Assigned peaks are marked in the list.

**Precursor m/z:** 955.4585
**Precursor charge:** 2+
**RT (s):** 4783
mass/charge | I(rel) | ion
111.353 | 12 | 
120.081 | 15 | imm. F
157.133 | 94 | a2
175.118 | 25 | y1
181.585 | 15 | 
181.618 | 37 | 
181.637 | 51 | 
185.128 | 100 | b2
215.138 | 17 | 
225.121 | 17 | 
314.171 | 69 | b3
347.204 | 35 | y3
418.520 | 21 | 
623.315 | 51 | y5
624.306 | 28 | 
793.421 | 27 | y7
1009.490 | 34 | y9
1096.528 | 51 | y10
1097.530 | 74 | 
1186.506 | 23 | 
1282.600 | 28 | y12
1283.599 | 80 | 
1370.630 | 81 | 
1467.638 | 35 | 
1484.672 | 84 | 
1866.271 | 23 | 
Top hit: AIELNSGESSEAVFEATR, firm, 99%
Modified residues: none
Precursor error: -2.1 ppm
Matched intensity: 47%
Backbone bonds with an ion: 9 of 17
Specificity: one end was not made by the enzyme
Order not fixed by the main ion series: A1-I2, L4-S6, G7-E8, S10-E11, A12-V13, F14-E15, A16-T17

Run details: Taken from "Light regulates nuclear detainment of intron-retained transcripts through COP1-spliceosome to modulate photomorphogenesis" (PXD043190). Taxonomy: Arabidopsis thaliana. Recorded for this sample: genotype: DCS1 overexpression (YFP tag); treatment: immunoprecipitation bait DCS1 (YFP tag). Proteolysis: trypsin. Peptides were fragmented with HCD and the spectra were recorded on Orbitrap Fusion.